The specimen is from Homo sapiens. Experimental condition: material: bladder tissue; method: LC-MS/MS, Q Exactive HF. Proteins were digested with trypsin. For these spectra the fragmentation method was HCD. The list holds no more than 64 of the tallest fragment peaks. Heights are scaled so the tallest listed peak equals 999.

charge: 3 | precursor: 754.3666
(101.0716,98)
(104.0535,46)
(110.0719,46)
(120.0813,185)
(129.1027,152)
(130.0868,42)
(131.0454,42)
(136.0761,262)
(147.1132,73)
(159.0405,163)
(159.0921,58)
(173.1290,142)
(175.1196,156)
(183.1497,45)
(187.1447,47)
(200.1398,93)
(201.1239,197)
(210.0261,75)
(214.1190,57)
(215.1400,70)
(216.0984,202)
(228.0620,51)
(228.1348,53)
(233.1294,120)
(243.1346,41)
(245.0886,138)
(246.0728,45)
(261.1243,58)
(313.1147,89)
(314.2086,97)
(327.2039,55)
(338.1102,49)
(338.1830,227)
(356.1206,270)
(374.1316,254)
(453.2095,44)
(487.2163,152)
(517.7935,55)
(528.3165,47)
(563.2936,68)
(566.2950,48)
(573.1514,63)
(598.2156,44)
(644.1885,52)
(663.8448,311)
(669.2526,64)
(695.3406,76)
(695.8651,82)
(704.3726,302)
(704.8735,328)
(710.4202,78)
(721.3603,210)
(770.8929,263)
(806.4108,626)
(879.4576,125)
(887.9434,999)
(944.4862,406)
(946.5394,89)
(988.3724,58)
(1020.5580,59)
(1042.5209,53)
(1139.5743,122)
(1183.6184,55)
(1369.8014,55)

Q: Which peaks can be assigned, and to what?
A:
887.9434: y(15)²⁺
806.4108: y(14)²⁺
944.4862: y(16)²⁺
663.8448: y(11)²⁺
356.1206: b(3)-H2O
770.8929: y(13)²⁺
136.0761: imm. Y
374.1316: b(3)
721.3603: y(12)²⁺
216.0984: internal SQ
120.0813: imm. F
159.0405: b(1)
175.1196: y(1)
487.2163: b(4)
101.0716: imm. Q
215.1400: internal TL
563.2936: y(5)
517.7935: y(9)²⁺
228.0620: b(2)-H2O
187.1447: internal TL-CO
246.0728: b(2)
131.0454: a(1)

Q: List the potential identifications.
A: [Carbamyl]-DSQLYAVDYETLTRPFSGR
Chance of being right: 0.99

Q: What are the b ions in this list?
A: b1, b2, b3 and b4.

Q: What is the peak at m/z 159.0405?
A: Peak m/z 159.0405 -> b(1): the first residue (D), charge 1+.

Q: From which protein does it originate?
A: Small ribosomal subunit protein mS34 (MRPS34, P82930), residues 30 to 48.

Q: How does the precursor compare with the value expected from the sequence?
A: Theoretical m/z 754.3660; mass error +0.9 ppm.